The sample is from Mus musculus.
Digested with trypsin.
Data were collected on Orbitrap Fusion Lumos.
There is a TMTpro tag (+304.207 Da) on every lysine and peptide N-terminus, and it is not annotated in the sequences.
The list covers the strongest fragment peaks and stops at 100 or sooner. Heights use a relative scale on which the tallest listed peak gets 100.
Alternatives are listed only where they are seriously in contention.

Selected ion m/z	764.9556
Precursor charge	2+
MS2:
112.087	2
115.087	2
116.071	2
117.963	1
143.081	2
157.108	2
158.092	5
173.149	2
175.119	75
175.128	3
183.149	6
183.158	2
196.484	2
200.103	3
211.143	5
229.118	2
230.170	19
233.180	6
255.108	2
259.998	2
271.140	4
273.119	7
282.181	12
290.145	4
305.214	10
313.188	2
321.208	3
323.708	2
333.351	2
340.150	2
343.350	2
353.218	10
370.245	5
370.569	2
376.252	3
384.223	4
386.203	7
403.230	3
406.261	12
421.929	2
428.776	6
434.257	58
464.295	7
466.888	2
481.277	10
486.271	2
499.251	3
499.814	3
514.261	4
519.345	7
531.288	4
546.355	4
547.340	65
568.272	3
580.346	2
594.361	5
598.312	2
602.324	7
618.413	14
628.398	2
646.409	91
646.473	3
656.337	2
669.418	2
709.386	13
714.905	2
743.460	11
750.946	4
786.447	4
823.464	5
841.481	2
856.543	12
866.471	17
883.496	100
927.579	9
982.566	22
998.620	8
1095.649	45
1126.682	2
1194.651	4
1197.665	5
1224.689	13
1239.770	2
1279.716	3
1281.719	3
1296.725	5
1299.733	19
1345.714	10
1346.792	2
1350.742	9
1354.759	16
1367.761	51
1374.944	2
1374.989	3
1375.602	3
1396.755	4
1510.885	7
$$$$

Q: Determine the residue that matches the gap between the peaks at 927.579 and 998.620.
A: Gap of 71.041 observed, consistent with residue mass 71.037 for alanine (A).

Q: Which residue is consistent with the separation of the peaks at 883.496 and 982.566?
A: The separation is 99.070, consistent with valine (V) at residue mass 99.068.

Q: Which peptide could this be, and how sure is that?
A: ELVPIAAQLDR
Probability correct: 99%
Close rivals: none close

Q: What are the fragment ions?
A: 112.087 -> Imm-R-NH3; 115.087 -> int(AA-CO); 143.081 -> int(AA); 157.108 -> y1-H2O+; 158.092 -> y1-NH3+; 175.119 -> y1+; 183.149 -> int(PI-CO); 200.103 -> int(AQ); 211.143 -> int(PI); 229.118 -> int(LD); 271.140 -> int(AAQ); 273.119 -> y2-NH3+; 282.181 -> int(PIA); 290.145 -> y2+; 305.214 -> intact tag; 313.188 -> int(AQL); 353.218 -> int(PIAA); 384.223 -> int(IAAQ); 386.203 -> y3-NH3+; 403.230 -> y3+; 406.261 -> a1+; 434.257 -> b1+; 481.277 -> int(PIAAQ); 514.261 -> y4-NH3+; 519.345 -> a2+; 531.288 -> y4+; 547.340 -> b2+; 594.361 -> int(PIAAQL); 602.324 -> y5+; 618.413 -> a3+; 628.398 -> b3-H2O+; 646.409 -> b3+; 656.337 -> y6-NH3+; 743.460 -> b4+; 786.447 -> y7+; 856.543 -> b5+; 866.471 -> y8-NH3+; 883.496 -> y8+; 927.579 -> b6+; 982.566 -> y9+; 998.620 -> b7+; 1095.649 -> y10+; 1126.682 -> b8+; 1239.770 -> b9+

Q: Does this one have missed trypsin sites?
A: None present.

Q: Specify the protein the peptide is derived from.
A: Short-chain specific acyl-CoA dehydrogenase, mitochondrial (Acads, Q07417), residues 52 to 62.